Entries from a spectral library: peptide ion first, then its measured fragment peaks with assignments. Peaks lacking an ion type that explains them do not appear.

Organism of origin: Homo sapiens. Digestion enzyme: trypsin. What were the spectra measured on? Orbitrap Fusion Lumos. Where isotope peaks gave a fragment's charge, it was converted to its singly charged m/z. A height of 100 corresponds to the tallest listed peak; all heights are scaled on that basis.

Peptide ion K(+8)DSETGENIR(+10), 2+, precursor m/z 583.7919
[185.127,8] "y1"
[234.133,7] "b2-H2O"
[252.143,11] "b2"
[339.179,2] "b3"
[412.255,5] "y3"
[598.318,18] "y5"
[699.367,31] "y6"
[828.410,8] "y7"
[897.428,5] "y8-H2O"
[915.442,72] "y8"
[982.458,2] "b9"
[1012.459,5] "y9-H2O"
[1030.468,100] "y9"
Probability correct: 0.99

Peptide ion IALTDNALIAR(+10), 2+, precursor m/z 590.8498
[157.134,21] "a2"
[185.129,42] "b2"
[187.144,5] "LT-CO internal"
[197.129,3] "LT-H2O internal"
[215.139,6] "LT internal"
[256.165,8] "y2"
[286.177,2] "ALT internal"
[298.213,7] "b3"
[369.249,9] "y3"
[399.261,2] "b4"
[482.334,11] "y4"
[489.784,7] "y9-H2O 2+"
[490.274,3] "y9-NH3 2+"
[553.371,9] "y5"
[667.413,21] "y6"
[782.440,53] "y7"
[883.489,100] "y8"
[978.558,5] "b10-H2O"
[996.572,83] "b10"
[1049.600,11] "y10-H2O"
[1067.609,34] "y10"
Probability correct: 0.99

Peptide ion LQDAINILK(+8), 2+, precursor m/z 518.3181
[137.117,2] "y1-H2O"
[155.127,4] "y1"
[214.155,2] "a2"
[225.124,9] "b2-NH3"
[228.135,2] "IN internal"
[242.150,18] "b2"
[244.093,2] "QD internal"
[268.211,5] "y2"
[300.156,2] "DAI internal"
[341.219,2] "INI internal"
[357.177,5] "b3"
[381.296,3] "y3"
[414.199,7] "DAIN internal"
[428.215,1] "b4"
[495.339,11] "y4"
[608.423,7] "y5"
[638.316,5] "b6-NH3"
[655.341,2] "b6"
[679.460,14] "y6"
[751.399,1] "b7-NH3"
[777.464,1] "y7-NH3"
[794.487,100] "y7"
[904.535,14] "y8-H2O"
[905.519,25] "y8-NH3"
[922.546,20] "y8"
Probability correct: 0.99